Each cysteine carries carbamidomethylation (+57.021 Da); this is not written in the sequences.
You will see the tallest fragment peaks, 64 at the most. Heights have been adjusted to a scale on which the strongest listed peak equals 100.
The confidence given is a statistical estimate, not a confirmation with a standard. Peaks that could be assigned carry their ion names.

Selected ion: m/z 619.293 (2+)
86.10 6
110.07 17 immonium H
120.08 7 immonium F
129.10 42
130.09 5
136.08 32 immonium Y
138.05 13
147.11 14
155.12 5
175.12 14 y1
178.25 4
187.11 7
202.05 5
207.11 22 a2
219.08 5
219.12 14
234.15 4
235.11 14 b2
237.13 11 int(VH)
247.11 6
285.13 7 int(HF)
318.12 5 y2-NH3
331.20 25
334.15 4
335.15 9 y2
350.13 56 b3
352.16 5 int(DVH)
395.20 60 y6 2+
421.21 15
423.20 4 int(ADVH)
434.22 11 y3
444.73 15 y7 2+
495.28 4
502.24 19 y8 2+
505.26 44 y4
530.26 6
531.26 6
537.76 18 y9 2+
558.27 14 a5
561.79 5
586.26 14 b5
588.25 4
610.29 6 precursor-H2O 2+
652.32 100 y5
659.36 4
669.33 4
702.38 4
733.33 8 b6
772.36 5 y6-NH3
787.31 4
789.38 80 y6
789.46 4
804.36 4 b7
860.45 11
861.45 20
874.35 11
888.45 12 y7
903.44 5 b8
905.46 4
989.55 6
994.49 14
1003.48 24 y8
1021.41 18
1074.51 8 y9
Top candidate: YADVHFAVCR
Posterior probability: 0.99
Formula: C55H80N16O15S
Theoretical neutral mass: 1236.5710 Da
Explained intensity: 68%
Bond coverage: 9 of 9
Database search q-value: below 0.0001
Order taken from the database: none

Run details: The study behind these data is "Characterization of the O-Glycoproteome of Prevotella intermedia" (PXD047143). This sample is of Prevotella intermedia ATCC 25611 = DSM 20706 origin. Sample conditions: strain: ATCC 25611. The protein sample was treated with trypsin for digestion. Acquisition instrument: Orbitrap Fusion Lumos.